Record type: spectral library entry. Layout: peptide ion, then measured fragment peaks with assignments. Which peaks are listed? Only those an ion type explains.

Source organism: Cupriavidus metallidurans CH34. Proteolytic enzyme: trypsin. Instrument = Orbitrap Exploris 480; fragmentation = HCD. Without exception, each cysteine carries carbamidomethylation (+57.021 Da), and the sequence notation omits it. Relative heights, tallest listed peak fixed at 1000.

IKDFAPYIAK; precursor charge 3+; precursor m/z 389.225
* 129.102 -> 849 <y1-H2O>
* 130.086 -> 376 <y1-NH3>
* 136.076 -> 462 <imm(Y)>
* 147.113 -> 730 <y1>
* 200.139 -> 148 <y2-H2O>
* 218.149 -> 1000 <y2>
* 244.129 -> 124 <b4-NH3 2+>
* 296.177 -> 475 <y5 2+>
* 331.233 -> 481 <y3>
* 357.214 -> 108 <b3>
* 374.207 -> 372 <internal-PYI>
* 462.237 -> 137 <internal-KDFA>
* 494.296 -> 440 <y4>
* 591.350 -> 540 <y5>
How sure: 0.99